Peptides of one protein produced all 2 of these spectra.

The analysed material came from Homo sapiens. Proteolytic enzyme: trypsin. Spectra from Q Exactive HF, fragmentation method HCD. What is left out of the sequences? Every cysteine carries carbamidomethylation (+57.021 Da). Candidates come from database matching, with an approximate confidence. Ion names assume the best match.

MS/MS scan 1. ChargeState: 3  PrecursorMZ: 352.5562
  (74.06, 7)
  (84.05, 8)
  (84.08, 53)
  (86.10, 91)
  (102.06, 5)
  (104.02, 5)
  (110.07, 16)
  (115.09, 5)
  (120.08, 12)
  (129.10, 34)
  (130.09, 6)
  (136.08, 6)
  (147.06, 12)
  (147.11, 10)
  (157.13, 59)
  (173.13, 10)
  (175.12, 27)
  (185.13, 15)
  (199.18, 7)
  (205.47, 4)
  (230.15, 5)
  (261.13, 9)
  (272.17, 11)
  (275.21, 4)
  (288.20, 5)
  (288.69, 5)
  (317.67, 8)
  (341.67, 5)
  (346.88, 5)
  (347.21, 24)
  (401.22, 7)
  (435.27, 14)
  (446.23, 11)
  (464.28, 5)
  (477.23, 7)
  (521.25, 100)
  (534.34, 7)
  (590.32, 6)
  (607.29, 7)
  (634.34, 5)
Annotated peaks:
y1	175.12
y2	288.20
y3	435.27
y4	534.34
y7^2	464.28
b2^2	129.10
precursor-NH3^3	346.88
Q-NH3 immonium	84.05
K-NH3 immonium	84.08
L/I immonium	86.10
H immonium	110.07
F immonium	120.08
Possible identities:
1. KKQHVFLR, 99%

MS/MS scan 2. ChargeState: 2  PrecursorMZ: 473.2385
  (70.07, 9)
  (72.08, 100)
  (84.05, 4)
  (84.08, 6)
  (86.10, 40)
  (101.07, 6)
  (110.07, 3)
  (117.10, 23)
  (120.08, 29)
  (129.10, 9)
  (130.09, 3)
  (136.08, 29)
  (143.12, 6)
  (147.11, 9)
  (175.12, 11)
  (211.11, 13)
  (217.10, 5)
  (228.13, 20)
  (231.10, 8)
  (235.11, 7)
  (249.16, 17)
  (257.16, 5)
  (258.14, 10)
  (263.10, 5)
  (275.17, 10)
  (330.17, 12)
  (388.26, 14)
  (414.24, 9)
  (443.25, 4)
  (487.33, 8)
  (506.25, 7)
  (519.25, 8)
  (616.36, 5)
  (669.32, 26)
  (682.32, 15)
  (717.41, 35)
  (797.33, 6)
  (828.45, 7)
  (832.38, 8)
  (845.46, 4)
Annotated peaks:
y1	175.12
y4	506.25
y5	669.32
y6	832.38
a2	249.16
E-H2O immonium	84.05
L/I immonium	86.10
Y immonium	136.08
Possible identities:
1. IYYTTER, 98%

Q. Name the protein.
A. Inositol 1,4,5-trisphosphate-gated calcium channel ITPR1 (ITPR1, Q14643).